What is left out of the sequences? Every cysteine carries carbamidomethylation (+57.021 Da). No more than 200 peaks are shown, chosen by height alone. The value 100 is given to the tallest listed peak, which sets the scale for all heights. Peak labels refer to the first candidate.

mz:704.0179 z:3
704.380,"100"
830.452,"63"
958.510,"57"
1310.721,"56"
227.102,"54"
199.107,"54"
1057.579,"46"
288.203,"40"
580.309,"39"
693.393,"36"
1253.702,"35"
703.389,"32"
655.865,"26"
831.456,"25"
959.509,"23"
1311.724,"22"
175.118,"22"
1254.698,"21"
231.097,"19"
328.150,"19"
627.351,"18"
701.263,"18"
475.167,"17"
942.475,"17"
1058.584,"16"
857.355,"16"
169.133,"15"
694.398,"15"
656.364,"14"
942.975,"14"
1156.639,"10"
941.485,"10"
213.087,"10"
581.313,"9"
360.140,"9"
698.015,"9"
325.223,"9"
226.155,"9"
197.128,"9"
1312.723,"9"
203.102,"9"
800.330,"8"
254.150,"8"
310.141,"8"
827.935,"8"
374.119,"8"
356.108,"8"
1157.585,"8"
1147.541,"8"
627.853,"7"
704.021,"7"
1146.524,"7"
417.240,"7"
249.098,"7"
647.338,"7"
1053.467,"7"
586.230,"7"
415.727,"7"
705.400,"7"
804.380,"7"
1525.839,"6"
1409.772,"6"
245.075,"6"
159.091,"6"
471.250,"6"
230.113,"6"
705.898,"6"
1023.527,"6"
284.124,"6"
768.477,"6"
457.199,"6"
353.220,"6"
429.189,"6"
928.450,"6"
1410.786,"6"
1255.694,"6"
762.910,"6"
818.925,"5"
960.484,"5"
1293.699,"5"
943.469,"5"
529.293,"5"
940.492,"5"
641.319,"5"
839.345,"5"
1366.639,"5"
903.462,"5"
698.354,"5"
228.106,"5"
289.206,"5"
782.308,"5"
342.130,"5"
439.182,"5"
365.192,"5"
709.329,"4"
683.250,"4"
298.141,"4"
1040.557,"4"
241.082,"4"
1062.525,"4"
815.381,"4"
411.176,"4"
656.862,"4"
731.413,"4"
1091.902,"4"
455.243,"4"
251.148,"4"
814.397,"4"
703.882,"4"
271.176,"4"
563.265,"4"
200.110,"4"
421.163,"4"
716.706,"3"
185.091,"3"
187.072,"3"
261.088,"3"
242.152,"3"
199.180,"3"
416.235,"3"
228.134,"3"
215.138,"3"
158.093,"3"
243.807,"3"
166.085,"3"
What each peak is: y(1)-NH3 158.093, int. PV-CO 169.133, y(1) 175.118, int. PV 197.128, a(2) 199.107, a(2) isotope 200.110, int. ET-CO 203.102, int. ET-H2O 213.087, b(2) 227.102, b(2) isotope 228.106, int. VQ 228.134, int. ET 231.097, int. ED 245.075, int. HI 251.148, int. VGP 254.150, y(2)-NH3 271.176, y(2) 288.203, y(2) isotope 289.206, b(3)-H2O 310.141, b(3) 328.150, int. ETE-H2O 342.130, int. VGPV 353.220, int. EED-H2O 356.108, int. ETE 360.140, int. VQH 365.192, int. EED 374.119, y(6)++ 415.727, y(3) 417.240, b(4)-H2O 439.182, b(4) 457.199, y(7)-NH3++ 471.250, int. TEED 475.167, y(8)++ 529.293, y(4) 580.309, y(4) isotope 581.313, b(5) 586.230, y(10)++ 627.351, y(10)++ isotope 627.853, y(11)++ 655.865, y(11)++ isotope 656.364, y(11)++ 2nd isotope 656.862, b(6)-H2O 683.250, y(5) 693.393, y(5) isotope 694.398, parent-H2O+++ 698.015, parent-H2O+++ isotope 698.354, b(6) 701.263, parent+++ 704.021, b(13)++ 709.329, y(13)++ 762.910, b(7) 800.330, y(14)-NH3++ 818.925, y(6) 830.452, y(6) isotope 831.456, b(8)-H2O 839.345, b(8) 857.355, y(7)-H2O 940.492, y(7)-NH3 941.485, y(16)++ 942.475, y(16)++ isotope 942.975, y(16)++ 2nd isotope 943.469, y(7) 958.510, y(7) isotope 959.509, y(8)-NH3 1040.557, b(10) 1053.467, y(8) 1057.579, y(8) isotope 1058.584, y(9) 1156.639, y(10) 1253.702, y(10) isotope 1254.698, y(10) 2nd isotope 1255.694, y(11)-NH3 1293.699, y(11) 1310.721, y(11) isotope 1311.724, y(11) 2nd isotope 1312.723, y(12) 1409.772, y(12) isotope 1410.786
Peptide call: PETEEDVGPVVQHIYELR (99%)
Mods: none
Molecular formula: C93H144N24O32
Calculated monoisotopic mass: 2109.0378 Da
Mass error: -2.8 ppm
Intensity explained: 75%
Bond coverage: 16 of 17
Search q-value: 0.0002
Taxon: Homo sapiens
Measured neutral mass: 2109.032 Da
Peptide ends: one end was not made by the enzyme
Residues whose order the peaks leave open: P1-E2

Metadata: Organism(s): Homo sapiens. Sample details: material: retinal pigment epithelium, organelle-enriched fraction; clinical group: no AMD (Minnesota Grading System stage 1). Protein cleavage by trypsin. The experiment used Orbitrap Fusion Lumos as its mass spectrometer.